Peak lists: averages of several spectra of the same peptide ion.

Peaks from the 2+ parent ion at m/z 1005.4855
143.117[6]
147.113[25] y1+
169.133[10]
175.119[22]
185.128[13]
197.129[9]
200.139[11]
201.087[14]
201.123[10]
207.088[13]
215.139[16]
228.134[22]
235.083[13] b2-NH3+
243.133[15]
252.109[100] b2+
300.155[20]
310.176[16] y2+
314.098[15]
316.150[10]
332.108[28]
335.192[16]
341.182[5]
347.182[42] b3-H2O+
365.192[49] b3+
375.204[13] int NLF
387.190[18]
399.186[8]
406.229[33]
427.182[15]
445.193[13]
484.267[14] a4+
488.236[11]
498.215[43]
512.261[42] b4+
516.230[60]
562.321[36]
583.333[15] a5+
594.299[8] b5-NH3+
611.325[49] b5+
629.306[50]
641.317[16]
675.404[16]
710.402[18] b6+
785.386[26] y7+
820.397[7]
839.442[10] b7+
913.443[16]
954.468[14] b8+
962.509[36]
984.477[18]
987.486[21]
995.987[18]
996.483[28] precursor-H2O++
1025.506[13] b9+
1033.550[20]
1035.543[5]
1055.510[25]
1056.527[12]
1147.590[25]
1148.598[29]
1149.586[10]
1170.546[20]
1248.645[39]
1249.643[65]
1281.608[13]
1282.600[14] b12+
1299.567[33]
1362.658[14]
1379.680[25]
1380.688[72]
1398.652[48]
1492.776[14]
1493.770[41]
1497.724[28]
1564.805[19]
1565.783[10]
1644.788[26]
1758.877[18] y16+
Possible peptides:
  HNLFVVEDAAQ(deam)GVMSTYK: 99%
PTMs: deamidation on Q11
Theoretical neutral mass: 2008.9564 Da
From protein: dTDP-4-amino-4,6-dideoxygalactose transaminase (wecE, P27833)
Protein's organism: Escherichia coli
Residues the ladder does not order: H1-N2, A10-Q11, V13-T16

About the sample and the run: Organism(s): Escherichia coli. Ion dissociation was performed by HCD.